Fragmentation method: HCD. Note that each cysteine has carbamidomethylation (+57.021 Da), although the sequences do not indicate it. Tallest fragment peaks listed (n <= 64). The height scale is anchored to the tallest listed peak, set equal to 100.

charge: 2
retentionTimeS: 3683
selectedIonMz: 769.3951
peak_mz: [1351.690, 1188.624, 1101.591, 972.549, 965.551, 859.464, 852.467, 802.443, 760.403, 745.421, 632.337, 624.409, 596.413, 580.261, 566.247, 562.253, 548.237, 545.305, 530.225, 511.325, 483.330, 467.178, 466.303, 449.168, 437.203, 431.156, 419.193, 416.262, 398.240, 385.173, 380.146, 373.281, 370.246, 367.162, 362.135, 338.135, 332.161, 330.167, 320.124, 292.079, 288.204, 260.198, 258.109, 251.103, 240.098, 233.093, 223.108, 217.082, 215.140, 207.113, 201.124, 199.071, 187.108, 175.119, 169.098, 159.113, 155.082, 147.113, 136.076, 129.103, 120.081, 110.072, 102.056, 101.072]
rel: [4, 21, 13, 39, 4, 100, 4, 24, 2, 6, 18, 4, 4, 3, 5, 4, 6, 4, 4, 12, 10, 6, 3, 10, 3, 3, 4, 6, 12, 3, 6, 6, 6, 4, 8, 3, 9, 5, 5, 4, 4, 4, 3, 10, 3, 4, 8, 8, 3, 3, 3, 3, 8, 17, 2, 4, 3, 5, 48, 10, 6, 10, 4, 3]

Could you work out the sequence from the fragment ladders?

Precursor record: m/z 769.3951 | charge 2+ | neutral mass 1536.776 Da.

In the y series, reading runs from the C-terminus and begins at water plus a proton (19.018):
y1 175.119: +156.101 = R
y2 288.204: +113.085 = L/I
y3 416.262: +128.058 = Q
y4 545.305: +129.043 = E
y5 632.337: +87.032 = S
y6 745.421: +113.084 = L/I
y7 802.443: +57.022 = G
y8 859.464: +57.021 = G
y9 972.549: +113.085 = L/I
y10 1101.591: +129.042 = E
y11 1188.624: +87.033 = S
y12 1351.690: +163.066 = Y
Beyond the last y ion, up to the whole peptide (MH+): 186.09 = a gap that may be W, or S + V (this step gives no order)

b ladder from the N-terminus, baseline proton = 1.007:
b2 187.108: +186.101 = a gap that may be S + V (this step gives no order)
b4 437.203: +250.095 = a gap that may be S + Y (this step gives no order)
b5 566.247: +129.044 = E

So far the sequence reads [gap 186.101]YSELGGLSEQLR, with masses in place of the unread parts. Each L may be isoleucine.

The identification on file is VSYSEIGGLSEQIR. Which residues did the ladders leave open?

- VS: calculated 186.100, observed 186.101
The peptide's calculated mass is 1536.778 Da.

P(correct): 0.99
Interpreted peaks: Imm-Q = 101.072, Imm-E = 102.056, Imm-Y = 136.076, a2 = 159.113, b2-H2O = 169.098, y1 = 175.119, b2 = 187.108, internal-SE-H2O = 199.071, internal-LS = 201.124, internal-SE = 217.082, internal-SY-CO = 223.108, internal-SY-H2O = 233.093, internal-EQ-H2O = 240.098, internal-SY = 251.103, internal-EQ = 258.109, y2 = 288.204, internal-SYS-H2O = 320.124, internal-SEI = 330.167, b3-H2O = 332.161, internal-SYS = 338.135, internal-YSE-H2O = 362.135, internal-YSE = 380.146, y3 = 416.262, b4-H2O = 419.193, b4 = 437.203, internal-SYSE = 467.178, y4 = 545.305, b5-H2O = 548.237, b5 = 566.247, y5 = 632.337, y6 = 745.421, y7 = 802.443, y8 = 859.464, y9 = 972.549, y10 = 1101.591, y11 = 1188.624, y12 = 1351.690